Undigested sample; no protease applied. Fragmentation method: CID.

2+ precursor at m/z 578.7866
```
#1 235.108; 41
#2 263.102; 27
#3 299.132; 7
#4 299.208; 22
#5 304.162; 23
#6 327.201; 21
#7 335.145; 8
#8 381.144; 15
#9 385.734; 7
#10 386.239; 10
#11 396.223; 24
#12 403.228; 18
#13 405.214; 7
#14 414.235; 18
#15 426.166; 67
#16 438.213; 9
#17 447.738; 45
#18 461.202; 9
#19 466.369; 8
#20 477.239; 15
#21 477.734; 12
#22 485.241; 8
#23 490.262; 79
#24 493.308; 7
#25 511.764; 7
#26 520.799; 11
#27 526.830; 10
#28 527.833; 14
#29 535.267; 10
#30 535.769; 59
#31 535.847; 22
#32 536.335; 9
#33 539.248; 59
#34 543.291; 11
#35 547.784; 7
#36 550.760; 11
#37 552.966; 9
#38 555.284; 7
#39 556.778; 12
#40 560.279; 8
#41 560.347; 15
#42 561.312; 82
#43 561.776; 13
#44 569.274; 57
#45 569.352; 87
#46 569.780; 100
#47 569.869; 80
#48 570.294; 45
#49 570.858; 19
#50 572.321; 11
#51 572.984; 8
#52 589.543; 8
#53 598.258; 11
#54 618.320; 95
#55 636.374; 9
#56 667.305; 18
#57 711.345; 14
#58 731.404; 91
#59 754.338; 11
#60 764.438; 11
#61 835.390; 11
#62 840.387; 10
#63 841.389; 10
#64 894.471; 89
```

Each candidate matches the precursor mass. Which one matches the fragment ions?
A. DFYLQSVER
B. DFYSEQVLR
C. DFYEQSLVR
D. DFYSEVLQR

Answer: A
b and y ions that find a matching peak: 12 for A, 5 for B, 5 for C and 5 for D.

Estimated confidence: 99%
Peaks accounted for: 569.780 is precursor-H2O++, 618.320 is y5+, 731.404 is y6+, 894.471 is y7+, 490.262 is y4+, 426.166 is b3+, 539.248 is b4+, 447.738 is y7++, 235.108 is a2+, 263.102 is b2+, 304.162 is y2+, 667.305 is b5+, 403.228 is y3+, 754.338 is b6+, 835.390 is b7-H2O+, 405.214 is YLQ internal